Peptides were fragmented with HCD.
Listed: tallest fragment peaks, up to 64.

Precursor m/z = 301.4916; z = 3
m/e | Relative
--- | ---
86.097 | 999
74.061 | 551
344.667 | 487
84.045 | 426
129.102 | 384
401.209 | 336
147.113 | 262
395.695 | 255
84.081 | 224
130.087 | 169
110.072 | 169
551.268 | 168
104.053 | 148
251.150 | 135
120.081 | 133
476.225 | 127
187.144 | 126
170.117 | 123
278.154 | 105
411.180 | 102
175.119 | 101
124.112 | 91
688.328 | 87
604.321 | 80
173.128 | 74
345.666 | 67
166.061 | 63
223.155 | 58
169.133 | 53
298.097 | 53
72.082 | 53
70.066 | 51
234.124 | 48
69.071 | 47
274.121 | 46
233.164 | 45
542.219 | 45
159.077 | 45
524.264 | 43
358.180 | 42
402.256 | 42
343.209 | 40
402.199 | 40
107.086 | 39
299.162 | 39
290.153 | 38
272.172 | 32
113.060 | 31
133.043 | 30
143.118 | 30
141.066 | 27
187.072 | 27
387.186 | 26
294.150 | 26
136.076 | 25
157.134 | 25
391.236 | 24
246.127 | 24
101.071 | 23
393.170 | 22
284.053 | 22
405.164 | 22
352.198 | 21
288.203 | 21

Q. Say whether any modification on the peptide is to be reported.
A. Yes, the peptide is modified: carbamidomethylation on C4.

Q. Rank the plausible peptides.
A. TLHC(cam)LMK (99%)

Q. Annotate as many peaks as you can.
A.
| m/z | ion |
|---|---|
| 74.06 | y1^2+ |
| 84.08 | immonium K-NH3 |
| 86.10 | immonium L/I |
| 104.05 | immonium M |
| 110.07 | immonium H |
| 129.10 | y1-H2O |
| 130.09 | y1-NH3 |
| 133.04 | immonium C(cam) |
| 147.11 | y1 |
| 187.14 | a2 |
| 223.16 | internal-LH-CO |
| 246.13 | internal-C(cam)L-CO |
| 251.15 | internal-LH |
| 274.12 | internal-C(cam)L |
| 278.15 | y2 |
| 298.10 | internal-HC(cam) |
| 344.67 | y5^2+ |
| 352.20 | b3 |
| 391.24 | y3 |
| 401.21 | y6^2+ |
| 405.16 | internal-C(cam)LM |
| 411.18 | internal-LHC(cam) |
| 524.26 | internal-LHC(cam)L |
| 542.22 | internal-HC(cam)LM |
| 551.27 | y4 |
| 688.33 | y5 |

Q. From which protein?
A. Golgi apparatus protein 1 (GLG1, Q92896), residues 461 to 467.

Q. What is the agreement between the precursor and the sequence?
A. The theoretical value, m/z 301.4911, yields a relative error of +1.8 ppm.

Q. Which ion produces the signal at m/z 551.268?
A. The m/z 551.268 peak is y4, meaning the last 4 residues (CLMK), charge 1+.